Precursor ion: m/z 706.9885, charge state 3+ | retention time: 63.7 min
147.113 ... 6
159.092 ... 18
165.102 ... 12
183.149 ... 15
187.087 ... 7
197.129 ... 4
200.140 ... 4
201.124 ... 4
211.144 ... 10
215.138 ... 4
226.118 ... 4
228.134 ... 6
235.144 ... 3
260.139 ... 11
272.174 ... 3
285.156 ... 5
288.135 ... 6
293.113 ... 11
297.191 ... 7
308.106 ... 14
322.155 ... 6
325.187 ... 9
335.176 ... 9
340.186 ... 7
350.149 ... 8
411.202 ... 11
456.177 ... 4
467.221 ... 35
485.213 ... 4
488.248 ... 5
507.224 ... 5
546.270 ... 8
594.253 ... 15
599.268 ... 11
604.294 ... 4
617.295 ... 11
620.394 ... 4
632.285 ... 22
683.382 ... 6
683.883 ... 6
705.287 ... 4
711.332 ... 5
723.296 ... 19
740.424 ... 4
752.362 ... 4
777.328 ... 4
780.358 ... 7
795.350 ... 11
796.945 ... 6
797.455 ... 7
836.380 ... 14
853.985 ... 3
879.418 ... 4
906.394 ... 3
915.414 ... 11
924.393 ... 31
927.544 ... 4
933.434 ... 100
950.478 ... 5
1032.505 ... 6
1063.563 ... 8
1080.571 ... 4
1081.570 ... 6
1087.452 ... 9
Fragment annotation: 147.113 = y1, 335.176 = y3, 507.224 = y5, 594.253 = y6, 723.296 = y7, 836.380 = y8, 933.434 = y9, 467.221 = y9(2+), 1032.505 = y10, 308.106 = b2, 632.285 = b6, 795.350 = b7, 924.393 = b8, 1087.452 = b9, 705.287 = y7-H2O, 915.414 = y9-H2O, 604.294 = a6, 183.149 = int(PL-CO), 197.129 = int(VP), 211.144 = int(PL), 226.118 = int(PAG), 228.134 = int(AGV), 293.113 = int(YE), 325.187 = int(PAGV), 340.186 = int(PLE), 456.177 = int(YEY), 488.248 = int(PAGVY), 599.268 = int(PLESGD), 617.295 = int(PAGVYE)
Proposed peptide: FC[Carbamidomethyl]PAGVYEYVPLESGDGMK [near certain]
Formula: C95H139N21O30S2
Theoretical neutral mass: 2117.9438 Da
Error: -0.1 ppm
Matched intensity: 66%
Cleavages seen: 12 of 18
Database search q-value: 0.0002
From protein: Electron transfer flavoprotein-ubiquinone oxidoreductase (PSYICH_LOCUS3853, A0A9P0CIP4)
Organism: Psylliodes chrysocephalus
Measured neutral mass: 2117.944 Da
Residues the ladder does not order: F1-C2, P3-V6, G15-D16, G17-M18

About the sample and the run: Sample species: Psylliodes chrysocephalus. Experimental condition: material: whole body, adult females (pool of 4). Proteolytic enzyme: trypsin. Acquired on Q Exactive with HCD.